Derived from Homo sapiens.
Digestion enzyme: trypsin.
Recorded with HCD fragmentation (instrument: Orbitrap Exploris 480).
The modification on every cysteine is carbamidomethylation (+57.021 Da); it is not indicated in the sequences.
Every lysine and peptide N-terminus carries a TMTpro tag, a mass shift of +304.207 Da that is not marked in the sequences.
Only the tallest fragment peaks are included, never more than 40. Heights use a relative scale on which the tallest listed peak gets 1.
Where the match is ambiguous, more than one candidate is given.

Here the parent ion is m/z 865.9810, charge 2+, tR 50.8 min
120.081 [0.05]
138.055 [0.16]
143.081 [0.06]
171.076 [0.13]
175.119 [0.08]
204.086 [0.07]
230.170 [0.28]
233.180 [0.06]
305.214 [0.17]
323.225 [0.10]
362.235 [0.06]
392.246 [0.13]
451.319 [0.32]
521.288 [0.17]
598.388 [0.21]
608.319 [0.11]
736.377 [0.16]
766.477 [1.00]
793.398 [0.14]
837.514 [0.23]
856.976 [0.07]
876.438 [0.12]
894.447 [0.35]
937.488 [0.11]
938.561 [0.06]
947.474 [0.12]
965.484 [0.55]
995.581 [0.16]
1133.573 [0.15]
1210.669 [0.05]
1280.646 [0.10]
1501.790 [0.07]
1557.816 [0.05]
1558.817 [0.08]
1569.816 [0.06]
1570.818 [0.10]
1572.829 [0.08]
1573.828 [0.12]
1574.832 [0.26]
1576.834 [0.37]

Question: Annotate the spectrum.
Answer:
120.081  imm(F)
305.214  tag ion
392.246  b1+
451.319  y1+
521.288  b2+
598.388  y2+
608.319  b3+
736.377  b4+
766.477  y4+
793.398  b5+
837.514  y5+
856.976  precursor-H2O++
876.438  b6-H2O+
894.447  b6+
937.488  a7+
938.561  y6+
947.474  b7-H2O+
965.484  b7+
995.581  y7+
1133.573  b9+
1210.669  y9+
1280.646  b10+

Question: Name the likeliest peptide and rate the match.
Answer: SESQGTAPAFK
Reliability: 0.99

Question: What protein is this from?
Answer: Myosin light chain kinase, smooth muscle (MYLK, Q15746), residues 1091 to 1101.

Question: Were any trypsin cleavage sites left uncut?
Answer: Zero missed sites.

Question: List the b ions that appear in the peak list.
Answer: b1, b2, b3, b4, b5, b6, b7, b9 and b10.